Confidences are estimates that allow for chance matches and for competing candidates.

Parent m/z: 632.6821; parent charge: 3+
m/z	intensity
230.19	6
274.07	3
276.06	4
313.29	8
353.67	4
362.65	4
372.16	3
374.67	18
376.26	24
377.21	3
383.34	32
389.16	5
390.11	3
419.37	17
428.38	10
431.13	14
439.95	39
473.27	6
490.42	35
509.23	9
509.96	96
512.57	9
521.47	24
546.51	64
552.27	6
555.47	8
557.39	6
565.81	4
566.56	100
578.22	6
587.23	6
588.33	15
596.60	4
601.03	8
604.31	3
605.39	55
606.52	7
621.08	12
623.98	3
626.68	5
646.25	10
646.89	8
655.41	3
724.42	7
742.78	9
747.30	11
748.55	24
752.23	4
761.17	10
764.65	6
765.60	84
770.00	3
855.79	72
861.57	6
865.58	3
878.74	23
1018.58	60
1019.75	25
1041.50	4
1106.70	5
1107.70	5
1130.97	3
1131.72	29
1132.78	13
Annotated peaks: y1 (376.26); y2 (490.42); y3 (605.39); y4 (765.60); y4(2+) (383.34); y5 (878.74); y5(2+) (439.95); y6 (1041.50); y6(2+) (521.47); b4 (655.41); b6 (855.79); b6(2+) (428.38); b7 (1018.58); b7(2+) (509.96); b8 (1131.72); b8(2+) (566.56); b9(2+) (646.25); b11(2+) (761.17); y2-17 (473.27); y3-17 (588.33); y4-18 (747.30); y5-17 (861.57); y6-18(2+) (512.57); b5-18 (724.42); b6-18(2+) (419.37); b8-18(2+) (557.39); y1 M+1 (377.21); y3 M+1 (606.52); b7 M+1 (1019.75); b8 M+1 (1132.78)
Proposed sequence: (+229.16)-PINTSLYLC(+57.02)DNK(+229.16) (99%)
Modified residues: a TMT 6/10/11-plex tag on the N-terminus, carbamidomethylation on C9 and a TMT 6/10/11-plex tag on K12 | Calculated monoisotopic mass: 1895.0228 Da | Precursor mass error: +0.9 ppm | Cleavages seen: 7 of 11 | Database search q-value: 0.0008 | Order taken from the database: P1-T4, S5-L6

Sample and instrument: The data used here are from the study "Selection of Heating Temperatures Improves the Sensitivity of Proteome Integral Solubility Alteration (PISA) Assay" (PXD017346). Sample organism: Homo sapiens. Conditions of this sample: material: cell line lysate. Protease used: trypsin. Instrument used: Orbitrap Fusion. Fragmentation used: CID. Expect fragment mass errors of up to 0.5 m/z.